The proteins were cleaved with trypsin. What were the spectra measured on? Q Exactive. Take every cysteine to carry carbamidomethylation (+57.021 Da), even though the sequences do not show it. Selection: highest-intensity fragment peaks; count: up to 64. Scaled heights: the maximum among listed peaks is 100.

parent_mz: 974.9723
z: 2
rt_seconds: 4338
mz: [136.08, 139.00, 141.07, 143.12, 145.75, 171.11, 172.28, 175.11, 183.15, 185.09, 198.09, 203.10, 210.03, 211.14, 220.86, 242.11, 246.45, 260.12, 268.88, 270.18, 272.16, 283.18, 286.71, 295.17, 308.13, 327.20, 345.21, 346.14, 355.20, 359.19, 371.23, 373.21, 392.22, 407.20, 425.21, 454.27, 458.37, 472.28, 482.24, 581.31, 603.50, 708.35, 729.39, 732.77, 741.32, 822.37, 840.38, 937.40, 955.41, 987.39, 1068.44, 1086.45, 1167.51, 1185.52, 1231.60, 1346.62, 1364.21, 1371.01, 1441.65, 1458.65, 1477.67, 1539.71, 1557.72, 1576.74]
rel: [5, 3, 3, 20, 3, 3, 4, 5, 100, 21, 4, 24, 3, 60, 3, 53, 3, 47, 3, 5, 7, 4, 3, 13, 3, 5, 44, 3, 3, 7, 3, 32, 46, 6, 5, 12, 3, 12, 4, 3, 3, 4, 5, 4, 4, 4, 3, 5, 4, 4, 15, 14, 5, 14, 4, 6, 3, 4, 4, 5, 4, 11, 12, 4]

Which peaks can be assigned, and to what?
136.08 -> Y immonium, 143.12 -> int GI-CO, 171.11 -> int GI, 175.11 -> a2, 183.15 -> int PI-CO, 185.09 -> b2-H2O, 203.10 -> b2, 211.14 -> int PI, 242.11 -> b3-H2O, 260.12 -> b3, 270.18 -> int GIV, 272.16 -> int TGI, 295.17 -> y2, 345.21 -> a4, 346.14 -> int VMD, 355.20 -> b4-H2O, 371.23 -> int TGIV, 373.21 -> b4, 392.22 -> y3, 425.21 -> int VSHT, 454.27 -> b5-H2O, 472.28 -> b5, 729.39 -> y6, 1231.60 -> y12, 1346.62 -> y13, 1458.65 -> b15, 1477.67 -> y14, 1539.71 -> b16-H2O, 1557.72 -> b16, 1576.74 -> y15

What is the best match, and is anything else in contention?
TTGIVMDSGDGVSHTVPIY, probability 99%

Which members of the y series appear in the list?
y2, y3, y6, y12, y13, y14 and y15.

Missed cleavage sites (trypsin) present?
No, none.

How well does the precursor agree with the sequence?
theoretical_mz=974.9697; error=+2.7 ppm.